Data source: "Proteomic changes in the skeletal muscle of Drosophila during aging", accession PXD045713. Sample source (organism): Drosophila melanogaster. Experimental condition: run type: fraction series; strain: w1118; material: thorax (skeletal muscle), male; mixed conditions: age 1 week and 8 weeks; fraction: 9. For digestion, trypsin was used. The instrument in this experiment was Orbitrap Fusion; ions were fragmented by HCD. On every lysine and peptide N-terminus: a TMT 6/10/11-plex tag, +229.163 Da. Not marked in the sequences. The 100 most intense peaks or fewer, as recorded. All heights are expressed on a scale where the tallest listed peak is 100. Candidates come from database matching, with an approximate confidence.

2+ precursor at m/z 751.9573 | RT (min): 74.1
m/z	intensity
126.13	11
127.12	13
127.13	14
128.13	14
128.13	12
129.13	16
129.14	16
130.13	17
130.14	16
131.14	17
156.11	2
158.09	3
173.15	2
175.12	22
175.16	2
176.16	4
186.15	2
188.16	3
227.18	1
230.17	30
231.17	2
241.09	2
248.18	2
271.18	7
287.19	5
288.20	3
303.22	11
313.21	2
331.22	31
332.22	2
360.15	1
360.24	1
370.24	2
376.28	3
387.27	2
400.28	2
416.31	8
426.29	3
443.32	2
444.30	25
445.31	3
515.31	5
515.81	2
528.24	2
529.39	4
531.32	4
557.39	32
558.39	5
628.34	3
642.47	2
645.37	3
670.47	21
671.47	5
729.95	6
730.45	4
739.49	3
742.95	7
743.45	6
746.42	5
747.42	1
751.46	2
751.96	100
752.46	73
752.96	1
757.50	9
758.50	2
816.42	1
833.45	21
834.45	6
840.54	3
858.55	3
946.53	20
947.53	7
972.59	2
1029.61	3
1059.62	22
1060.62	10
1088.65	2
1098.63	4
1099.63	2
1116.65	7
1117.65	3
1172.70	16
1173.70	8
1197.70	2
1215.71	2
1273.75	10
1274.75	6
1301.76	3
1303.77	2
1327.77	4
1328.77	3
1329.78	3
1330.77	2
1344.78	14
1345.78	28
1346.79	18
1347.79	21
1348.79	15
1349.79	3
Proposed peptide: TILISTNGSVIR, firm, 99%
Molecular formula: C63[13C]4H120N17[15N]O20
Theoretical neutral mass: 1501.9031 Da
Mass error: -2.0 ppm
Bonds covered: 11 of 11
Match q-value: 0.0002
Protein: WD repeat-containing protein 82 (Wdr82, Q9VLN1)
Location: 210-221
Organism: Drosophila melanogaster
Order not fixed by the main ion series: none
Fragment ions: 126.13 tag reporter, 127.12 tag reporter, 127.13 tag reporter, 128.13 tag reporter, 128.13 tag reporter, 129.13 tag reporter, 129.14 tag reporter, 130.13 tag reporter, 130.14 tag reporter, 131.14 tag reporter, 158.09 y1-NH3, 175.12 y1, 227.18 int. IL, 230.17 intact tag, 231.17 intact tag M+1, 271.18 y2-NH3, 288.20 y2, 303.22 a1, 331.22 b1, 332.22 b1 M+1, 360.15 int. STNG, 370.24 y3-NH3, 387.27 y3, 416.31 a2, 426.29 b2-H2O, 444.30 b2, 445.31 b2 M+1, 529.39 a3, 531.32 y5, 557.39 b3, 558.39 b3 M+1, 628.34 y6-NH3, 642.47 a4, 645.37 y6, 670.47 b4, 671.47 b4 M+1, 739.49 b5-H2O, 742.95 precursor-H2O++, 743.45 precursor-H2O++ M+1, 746.42 y7, 747.42 y7 M+1, 751.96 precursor++, 752.46 precursor++ M+1, 752.96 precursor++ M+2, 757.50 b5, 758.50 b5 M+1, 816.42 y8-NH3, 833.45 y8, 834.45 y8 M+1, 840.54 b6-H2O, 858.55 b6, 946.53 y9, 947.53 y9 M+1, 972.59 b7, 1029.61 b8, 1059.62 y10, 1060.62 y10 M+1, 1088.65 a9, 1098.63 b9-H2O, 1099.63 b9-H2O M+1, 1116.65 b9, 1117.65 b9 M+1, 1172.70 y11, 1173.70 y11 M+1, 1197.70 b10-H2O, 1215.71 b10